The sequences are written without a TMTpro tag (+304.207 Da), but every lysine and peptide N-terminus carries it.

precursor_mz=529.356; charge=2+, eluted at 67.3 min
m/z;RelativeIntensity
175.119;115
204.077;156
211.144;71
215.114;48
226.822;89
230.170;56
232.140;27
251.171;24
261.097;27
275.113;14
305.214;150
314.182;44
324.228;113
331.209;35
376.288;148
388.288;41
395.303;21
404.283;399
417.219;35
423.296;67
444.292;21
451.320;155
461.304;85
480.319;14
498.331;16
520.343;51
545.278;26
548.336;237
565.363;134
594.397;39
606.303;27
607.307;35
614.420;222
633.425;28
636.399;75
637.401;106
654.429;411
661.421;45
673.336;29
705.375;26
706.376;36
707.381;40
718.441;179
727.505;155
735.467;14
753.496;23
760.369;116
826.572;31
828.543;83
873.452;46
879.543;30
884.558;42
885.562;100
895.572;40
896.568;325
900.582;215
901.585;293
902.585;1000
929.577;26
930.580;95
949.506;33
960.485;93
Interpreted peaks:
m/z 654.429: y6
m/z 404.283: b1
m/z 614.420: b3
m/z 727.505: b4
m/z 305.214: cleaved tag
m/z 376.288: a1
m/z 175.119: y1
m/z 324.228: int. PLI
m/z 637.401: y6-NH3
m/z 423.296: int. PLIV
m/z 215.114: y2-NH3
m/z 314.182: y3-NH3
m/z 331.209: y3
m/z 826.572: b5
m/z 232.140: y2
m/z 444.292: y4
m/z 480.319: int. PLIVG
Peptide call: VPLIVGR
Certainty: 0.98
Matched intensity: 33%
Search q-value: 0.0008
Precursor neutral mass: 1056.697 Da

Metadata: Proteolytic enzyme: trypsin. Instrument = Orbitrap Fusion Lumos.